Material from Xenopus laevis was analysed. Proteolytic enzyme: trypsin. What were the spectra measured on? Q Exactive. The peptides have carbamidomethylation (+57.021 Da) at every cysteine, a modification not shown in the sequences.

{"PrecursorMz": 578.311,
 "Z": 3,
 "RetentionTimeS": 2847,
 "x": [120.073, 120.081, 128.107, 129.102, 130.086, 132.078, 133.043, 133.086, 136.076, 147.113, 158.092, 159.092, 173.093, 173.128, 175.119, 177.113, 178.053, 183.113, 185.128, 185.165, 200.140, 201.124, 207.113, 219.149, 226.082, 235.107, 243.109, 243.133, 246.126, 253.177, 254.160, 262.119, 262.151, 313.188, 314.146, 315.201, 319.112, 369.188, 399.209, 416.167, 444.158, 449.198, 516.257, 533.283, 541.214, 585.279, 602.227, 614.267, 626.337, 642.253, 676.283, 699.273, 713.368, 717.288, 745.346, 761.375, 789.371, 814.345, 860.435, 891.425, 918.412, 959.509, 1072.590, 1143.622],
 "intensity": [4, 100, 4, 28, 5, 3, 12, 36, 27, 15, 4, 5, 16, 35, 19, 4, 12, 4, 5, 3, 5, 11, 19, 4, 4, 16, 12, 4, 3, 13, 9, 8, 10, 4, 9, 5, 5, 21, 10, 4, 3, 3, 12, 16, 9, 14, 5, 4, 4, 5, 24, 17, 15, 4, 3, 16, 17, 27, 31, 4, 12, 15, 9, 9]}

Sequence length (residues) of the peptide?
The peptide is 15 residues long.

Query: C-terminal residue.
It is arginine (R).

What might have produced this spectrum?
ISFNQALVFSNLHSR [secure, 99%]

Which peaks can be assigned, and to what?
120.081 [immonium F]; 173.128 [a(2)]; 860.435 [y(7)]; 175.119 [y(1)]; 959.509 [y(8)]; 713.368 [y(6)]; 201.124 [b(2)]; 399.209 [y(3)]; 262.151 [y(2)]; 1072.590 [y(9)]; 314.146 [int NQA]; 1143.622 [y(10)]; 158.092 [y(1)-NH3]; 626.337 [y(5)]; 183.113 [b(2)-H2O]; 313.188 [int QAL]

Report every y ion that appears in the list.
y1, y2, y3, y5, y6, y7, y8, y9 and y10.

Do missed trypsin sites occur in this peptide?
None present.

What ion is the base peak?
The peak at m/z 120.081 is assigned to immonium F, which represents the immonium ion of phenylalanine.